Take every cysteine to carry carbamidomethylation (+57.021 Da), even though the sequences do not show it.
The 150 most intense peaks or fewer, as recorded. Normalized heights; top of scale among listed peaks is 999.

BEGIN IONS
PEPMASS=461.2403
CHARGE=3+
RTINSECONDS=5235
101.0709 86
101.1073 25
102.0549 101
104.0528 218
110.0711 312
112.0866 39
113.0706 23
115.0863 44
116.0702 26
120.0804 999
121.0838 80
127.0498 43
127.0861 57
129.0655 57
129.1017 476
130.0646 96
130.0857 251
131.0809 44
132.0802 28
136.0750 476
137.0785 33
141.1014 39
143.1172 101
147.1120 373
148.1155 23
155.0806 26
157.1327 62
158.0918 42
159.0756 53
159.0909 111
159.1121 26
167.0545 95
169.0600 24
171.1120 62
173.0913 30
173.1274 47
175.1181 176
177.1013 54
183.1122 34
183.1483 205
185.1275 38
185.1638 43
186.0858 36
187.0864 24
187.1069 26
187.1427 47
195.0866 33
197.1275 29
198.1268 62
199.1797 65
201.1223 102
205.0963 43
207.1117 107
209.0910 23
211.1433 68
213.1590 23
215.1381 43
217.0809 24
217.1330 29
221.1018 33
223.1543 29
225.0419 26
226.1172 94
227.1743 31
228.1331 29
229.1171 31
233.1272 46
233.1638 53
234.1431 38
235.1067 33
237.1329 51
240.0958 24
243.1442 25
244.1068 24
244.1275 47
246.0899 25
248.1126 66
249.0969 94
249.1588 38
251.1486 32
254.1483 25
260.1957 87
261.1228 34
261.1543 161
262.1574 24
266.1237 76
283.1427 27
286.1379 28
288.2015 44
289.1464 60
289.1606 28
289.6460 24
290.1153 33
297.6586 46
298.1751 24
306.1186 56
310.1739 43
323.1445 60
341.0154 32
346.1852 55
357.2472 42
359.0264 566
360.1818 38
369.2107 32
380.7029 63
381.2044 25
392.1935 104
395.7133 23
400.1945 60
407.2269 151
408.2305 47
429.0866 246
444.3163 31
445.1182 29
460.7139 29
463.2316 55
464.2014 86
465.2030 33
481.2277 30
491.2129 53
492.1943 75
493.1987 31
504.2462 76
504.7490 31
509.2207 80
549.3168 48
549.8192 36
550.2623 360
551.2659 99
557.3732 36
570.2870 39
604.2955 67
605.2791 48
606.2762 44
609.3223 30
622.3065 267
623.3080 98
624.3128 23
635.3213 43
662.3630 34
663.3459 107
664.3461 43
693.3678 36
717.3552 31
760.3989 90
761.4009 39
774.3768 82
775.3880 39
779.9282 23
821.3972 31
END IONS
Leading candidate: QHGWLPISAMNK
Confidence in the match: 99%
PTMs: none | Chemical formula: C62H96N18O16S | Calculated mass: 1380.6972 Da | Neutral mass: 1380.699 Da
Labelled peaks: 147.1120 y(1), 261.1543 y(2), 131.0809 y(2)^2, 392.1935 y(3), 463.2316 y(4), 550.2623 y(5), 663.3459 y(6), 760.3989 y(7), 380.7029 y(7)^2, 266.1237 b(2), 323.1445 b(3), 509.2207 b(4), 622.3065 b(5), 360.1818 b(6)^2, 129.1017 y(1)-18, 130.0857 y(1)-17, 243.1442 y(2)-18, 244.1275 y(2)-17, 248.1126 b(2)-18, 249.0969 b(2)-17, 306.1186 b(3)-17, 491.2129 b(4)-18, 492.1943 b(4)-17, 604.2955 b(5)-18, 605.2791 b(5)-17, 101.0709 a(1), 481.2277 a(4), 290.1153 int. SAM, 298.1751 int. PIS, 369.2107 int. PISA, 101.1073 immonium K, 104.0528 immonium M, 110.0711 immonium H, 159.0909 immonium W, 148.1155 y(1)+i, 262.1574 y(2)+i, 381.2044 y(7)^2+i, 493.1987 b(4)-17+i, 551.2659 y(5)+i, 623.3080 b(5)+i, 624.3128 b(5)+2i, 664.3461 y(6)+i, 761.4009 y(7)+i

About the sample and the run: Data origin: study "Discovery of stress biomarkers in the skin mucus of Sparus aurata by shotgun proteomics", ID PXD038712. Material from Sparus aurata was analysed. Sample details: material: skin mucus; treatment: hypoxia. Digest: trypsin. The measurements were made on Q Exactive.